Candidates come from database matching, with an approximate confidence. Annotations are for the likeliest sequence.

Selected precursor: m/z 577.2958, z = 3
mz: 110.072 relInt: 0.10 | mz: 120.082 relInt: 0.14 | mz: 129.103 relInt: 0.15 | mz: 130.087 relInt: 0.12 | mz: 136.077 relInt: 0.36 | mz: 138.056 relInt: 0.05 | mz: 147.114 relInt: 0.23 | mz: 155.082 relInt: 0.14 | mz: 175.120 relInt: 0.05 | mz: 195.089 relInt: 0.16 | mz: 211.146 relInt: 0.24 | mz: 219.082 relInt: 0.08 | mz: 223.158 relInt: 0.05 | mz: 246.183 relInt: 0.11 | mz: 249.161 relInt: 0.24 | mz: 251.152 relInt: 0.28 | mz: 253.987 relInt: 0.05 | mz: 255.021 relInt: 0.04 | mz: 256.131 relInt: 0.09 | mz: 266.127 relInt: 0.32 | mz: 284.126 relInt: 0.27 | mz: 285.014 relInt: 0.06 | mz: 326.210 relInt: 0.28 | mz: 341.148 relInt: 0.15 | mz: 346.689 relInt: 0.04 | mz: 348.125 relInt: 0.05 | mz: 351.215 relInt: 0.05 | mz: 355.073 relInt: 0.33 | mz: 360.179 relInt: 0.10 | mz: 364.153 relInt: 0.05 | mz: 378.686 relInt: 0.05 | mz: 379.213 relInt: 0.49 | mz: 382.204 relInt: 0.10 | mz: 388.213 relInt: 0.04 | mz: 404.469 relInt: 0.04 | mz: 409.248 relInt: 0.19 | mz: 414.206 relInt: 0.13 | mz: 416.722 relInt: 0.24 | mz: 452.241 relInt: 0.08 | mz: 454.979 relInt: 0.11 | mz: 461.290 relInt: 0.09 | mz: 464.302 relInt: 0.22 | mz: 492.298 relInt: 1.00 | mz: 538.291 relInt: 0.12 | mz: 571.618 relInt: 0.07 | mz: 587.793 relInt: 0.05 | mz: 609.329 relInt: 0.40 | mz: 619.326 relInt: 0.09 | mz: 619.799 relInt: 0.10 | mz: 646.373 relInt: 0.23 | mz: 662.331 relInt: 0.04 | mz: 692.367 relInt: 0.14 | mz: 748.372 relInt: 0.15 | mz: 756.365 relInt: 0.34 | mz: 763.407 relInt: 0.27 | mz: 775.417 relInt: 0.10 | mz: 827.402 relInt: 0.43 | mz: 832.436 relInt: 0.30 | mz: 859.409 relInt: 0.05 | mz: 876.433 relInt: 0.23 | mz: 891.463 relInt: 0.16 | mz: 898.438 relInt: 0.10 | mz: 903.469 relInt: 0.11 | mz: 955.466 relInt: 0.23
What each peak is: 147.114 y1; 246.183 y2; 409.248 y3; 538.291 y4; 609.329 y5; 756.365 y6; 378.686 y6^2+; 827.402 y7; 414.206 y7^2+; 898.438 y8; 955.466 y9; 619.799 y12^2+; 195.089 b2; 266.127 b3; 379.213 b4; 492.298 b5; 646.373 b7; 775.417 b8; 388.213 b8^2+; 832.436 b9; 416.722 b9^2+; 903.469 b10; 452.241 b10^2+; 129.103 y1-H2O; 130.087 y1-NH3; 692.367 y6-CH4SO; 346.689 y6-CH4SO^2+; 763.407 y7-CH4SO; 382.204 y7-CH4SO^2+; 891.463 y9-CH4SO; 587.793 b13-H2O^2+; 351.215 a4; 464.302 a5; 571.618 p-NH3^3+; 155.082 internal-PG; 211.146 internal-LP; 219.082 internal-AM(+15.99); 284.126 internal-PGE; 341.148 internal-PGEG; 348.125 internal-M(+15.99)AE; 364.153 internal-AEY; 110.072 imm H; 136.077 imm Y
Possible peptides:
- GHALLPGEGAAM(+15.99)AEYVK: 0.99
Error: +8.7 ppm | Backbone bonds with an ion: 14 of 16

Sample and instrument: The sample derives from Homo sapiens. Peptides were fragmented with HCD.